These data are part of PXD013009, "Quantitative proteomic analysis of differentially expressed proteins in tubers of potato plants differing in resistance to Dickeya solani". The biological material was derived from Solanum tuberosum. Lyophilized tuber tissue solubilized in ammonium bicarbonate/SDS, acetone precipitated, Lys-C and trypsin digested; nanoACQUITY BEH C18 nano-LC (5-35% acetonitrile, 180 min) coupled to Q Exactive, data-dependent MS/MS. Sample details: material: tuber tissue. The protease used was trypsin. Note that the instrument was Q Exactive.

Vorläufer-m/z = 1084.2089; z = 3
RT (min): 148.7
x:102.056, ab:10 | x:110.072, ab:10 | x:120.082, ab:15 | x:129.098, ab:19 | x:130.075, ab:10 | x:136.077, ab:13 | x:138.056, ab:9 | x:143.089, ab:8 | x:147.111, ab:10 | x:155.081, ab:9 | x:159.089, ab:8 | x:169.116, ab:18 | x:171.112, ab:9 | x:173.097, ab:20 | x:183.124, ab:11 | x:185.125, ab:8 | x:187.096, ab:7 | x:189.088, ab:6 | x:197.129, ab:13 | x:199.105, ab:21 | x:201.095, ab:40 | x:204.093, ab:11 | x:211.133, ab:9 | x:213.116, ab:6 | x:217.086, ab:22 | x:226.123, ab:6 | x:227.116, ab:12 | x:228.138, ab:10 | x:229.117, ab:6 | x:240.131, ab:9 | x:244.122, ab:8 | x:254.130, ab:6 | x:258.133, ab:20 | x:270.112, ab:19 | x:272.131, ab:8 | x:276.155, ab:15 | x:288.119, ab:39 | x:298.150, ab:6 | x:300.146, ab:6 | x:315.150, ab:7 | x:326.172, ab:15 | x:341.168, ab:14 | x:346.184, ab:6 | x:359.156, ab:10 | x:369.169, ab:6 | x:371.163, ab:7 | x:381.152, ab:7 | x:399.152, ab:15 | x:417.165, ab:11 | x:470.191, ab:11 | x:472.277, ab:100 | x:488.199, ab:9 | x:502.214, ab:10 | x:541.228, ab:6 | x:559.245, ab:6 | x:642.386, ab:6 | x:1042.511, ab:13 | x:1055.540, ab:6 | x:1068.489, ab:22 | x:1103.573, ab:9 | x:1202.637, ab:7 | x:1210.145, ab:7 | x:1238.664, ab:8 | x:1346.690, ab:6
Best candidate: AESEAADTGPLVTEADIQHIVSSWTGIPVEK
Match confidence: 90%
Calculated monoisotopic mass: 3249.6041 Da
Precursor error: +0.2 ppm
Explained intensity: 42%
Observed mass: 3249.605 Da
Ion assignments:
immonium E: 102.056
immonium H: 110.072
y1: 147.111
immonium W: 159.089
b3-H2O: 270.112
y2: 276.155
b3: 288.119
PVE internal: 326.172
SEAA internal: 359.156
b4-H2O: 399.152
b4: 417.165
b5-H2O: 470.191
y4: 472.277
b5: 488.199
b6-H2O: 541.228
b6: 559.245
y6: 642.386
y19^2: 1055.540
y10: 1103.573
y11: 1202.637
y22^2: 1210.145
y23^2: 1238.664
y25^2: 1346.690